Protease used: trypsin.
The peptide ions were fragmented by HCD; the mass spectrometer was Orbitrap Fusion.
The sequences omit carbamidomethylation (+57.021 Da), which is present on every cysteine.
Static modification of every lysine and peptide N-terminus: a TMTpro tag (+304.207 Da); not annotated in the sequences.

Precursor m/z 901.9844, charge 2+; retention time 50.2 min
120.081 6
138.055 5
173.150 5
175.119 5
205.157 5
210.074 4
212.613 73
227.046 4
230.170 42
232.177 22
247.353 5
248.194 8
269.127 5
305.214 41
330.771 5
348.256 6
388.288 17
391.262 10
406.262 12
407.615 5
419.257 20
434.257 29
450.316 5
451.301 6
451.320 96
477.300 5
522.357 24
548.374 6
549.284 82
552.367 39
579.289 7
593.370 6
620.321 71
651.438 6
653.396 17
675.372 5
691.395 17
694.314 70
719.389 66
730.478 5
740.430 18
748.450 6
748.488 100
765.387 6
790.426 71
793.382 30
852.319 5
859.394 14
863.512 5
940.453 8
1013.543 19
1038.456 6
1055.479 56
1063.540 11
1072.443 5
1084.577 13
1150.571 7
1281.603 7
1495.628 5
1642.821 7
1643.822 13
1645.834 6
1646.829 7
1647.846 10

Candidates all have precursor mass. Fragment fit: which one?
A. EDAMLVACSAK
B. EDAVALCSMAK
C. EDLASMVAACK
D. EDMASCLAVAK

Option B. The matched b and y ions number 6 for A, 14 for B, 3 for C and 5 for D.

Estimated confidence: very high, 99%
Peak assignments:
- cleaved tag, 305.214
- a1, 406.262
- b1, 434.257
- y1, 451.320
- y2, 522.357
- b2, 549.284
- b3, 620.321
- y3, 653.396
- a4, 691.395
- b4, 719.389
- y4, 740.430
- b5, 790.426
- y6, 1013.543
- b7, 1063.540
- y7, 1084.577
- b8, 1150.571
- b9, 1281.603